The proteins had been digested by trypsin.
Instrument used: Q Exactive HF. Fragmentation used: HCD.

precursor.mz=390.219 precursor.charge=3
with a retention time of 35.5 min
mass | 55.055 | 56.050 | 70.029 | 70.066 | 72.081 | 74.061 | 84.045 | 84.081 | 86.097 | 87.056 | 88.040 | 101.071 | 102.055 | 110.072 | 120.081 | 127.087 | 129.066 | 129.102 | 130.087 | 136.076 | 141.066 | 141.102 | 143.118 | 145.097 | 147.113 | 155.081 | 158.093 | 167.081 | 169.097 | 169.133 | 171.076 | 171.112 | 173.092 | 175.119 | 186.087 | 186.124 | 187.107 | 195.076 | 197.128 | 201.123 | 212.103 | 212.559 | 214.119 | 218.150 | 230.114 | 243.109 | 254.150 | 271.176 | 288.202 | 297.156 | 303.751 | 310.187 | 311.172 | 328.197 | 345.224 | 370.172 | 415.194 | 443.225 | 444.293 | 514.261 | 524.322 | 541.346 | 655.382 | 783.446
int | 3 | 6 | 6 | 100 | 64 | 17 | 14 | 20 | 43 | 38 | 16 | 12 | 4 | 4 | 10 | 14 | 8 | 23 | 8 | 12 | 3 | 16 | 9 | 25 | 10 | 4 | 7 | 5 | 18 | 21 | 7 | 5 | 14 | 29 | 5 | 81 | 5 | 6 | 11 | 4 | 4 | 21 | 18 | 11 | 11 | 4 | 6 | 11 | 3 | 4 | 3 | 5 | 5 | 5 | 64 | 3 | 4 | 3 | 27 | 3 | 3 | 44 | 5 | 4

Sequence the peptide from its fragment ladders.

For precursor m/z 390.219 and charge 3+: neutral mass 1167.635 Da.

Start at 19.018 (water plus a proton) and follow the y series from the C-terminus:
y1 175.119: +156.101 = R
y2 288.202: +113.083 = L/I
y3 345.224: +57.022 = G
y4 444.293: +99.069 = V
y5 541.346: +97.053 = P
y6 655.382: +114.036 = N
y? 783.446: +128.064 = a gap (could be Q, or A + G, in either order)
Interval from the last y ion to the full peptide (MH+): 385.20 = an unassigned stretch

b series from the N-terminal end, starting value H+ (1.007):
b2 214.119: +213.112 = a gap (could be G + R, or N + V, in either order)
b? 443.225: +229.106 = a gap (could be Q + T, in either order)
b? 514.261: +71.036 = A

b 214.119 plus y 783.446 differs from the neutral mass plus two protons by 172.08 = a gap (could be A + T, in either order)
b 443.225 plus y 783.446 differs from the neutral mass plus two protons by 57.02 = G

Result: (213.112 Da)(172.08 Da)GANPVGLR, incomplete where a mass is shown. Read L as L or I.

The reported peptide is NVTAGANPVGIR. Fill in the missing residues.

213.112 Da is NV, whose residues add up to 213.111.
172.08 Da is TA, whose residues add up to 172.085.
Calculated mass 1167.636 Da; observed 1167.635 Da.

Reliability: 99%
What each peak is: y(1) (175.119), y(2) (288.202), y(3) (345.224), y(4) (444.293), y(5) (541.346), y(5)++ (271.176), y(6) (655.382), y(6)++ (328.197), y(8) (783.446), b(2) (214.119), b(5) (443.225), b(6) (514.261), y(1)-NH3 (158.093), y(5)-NH3 (524.322), b(3)-H2O (297.156), a(1) (87.056), a(2) (186.124), int AG-CO (101.071), int AG (129.066), int GI-CO (143.118), int TA-CO (145.097), int TA-H2O (155.081), int PV-CO (169.133), int GI (171.112), int TA (173.092), int AN (186.087), int PV (197.128), int VT (201.123), int NP (212.103), int TAG (230.114), int GAN (243.109), int PVG (254.150), int NPV (311.172), imm(P) (70.066), imm(V) (72.081), imm(T) (74.061), imm(L/I) (86.097)